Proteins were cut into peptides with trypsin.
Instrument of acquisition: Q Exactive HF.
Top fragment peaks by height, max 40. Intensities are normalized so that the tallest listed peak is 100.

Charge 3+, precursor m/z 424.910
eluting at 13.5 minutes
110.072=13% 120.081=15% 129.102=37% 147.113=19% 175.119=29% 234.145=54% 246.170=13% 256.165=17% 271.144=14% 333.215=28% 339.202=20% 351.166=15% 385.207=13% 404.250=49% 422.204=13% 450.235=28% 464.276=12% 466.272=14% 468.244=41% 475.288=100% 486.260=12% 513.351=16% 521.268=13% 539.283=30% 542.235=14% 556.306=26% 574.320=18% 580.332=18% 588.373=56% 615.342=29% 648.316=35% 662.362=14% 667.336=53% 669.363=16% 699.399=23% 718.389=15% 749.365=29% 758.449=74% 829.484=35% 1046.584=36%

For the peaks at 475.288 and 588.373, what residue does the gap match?
That is a gap of 113.085, so it matches leucine or isoleucine (L/I) (residue mass 113.084).

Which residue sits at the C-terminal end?
K = lysine.

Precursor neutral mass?
The calculation (m/z − 1.00728) × 3 returns 1271.708 Da.

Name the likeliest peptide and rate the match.
#1 EKVEAQLAAVSK [0.99]

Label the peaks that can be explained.
147.113 (y1+ +K) | 234.145 (y2+ +S) | 333.215 (y3+ +V) | 404.250 (y4+ +A) | 475.288 (y5+ +A) | 588.373 (y6+ +L) | 486.260 (b4+) | 129.102 (y1-H2O+) | 699.399 (y7-NH3+) | 339.202 (b3-H2O+) | 468.244 (b4-H2O+) | 539.283 (b5-H2O+) | 667.336 (b6-H2O+) | 256.165 (internal LAA)

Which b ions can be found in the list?
b4.

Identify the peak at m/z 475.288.
The identity of the m/z 475.288 peak is y5+: the last 5 residues (AAVSK), charge 1+.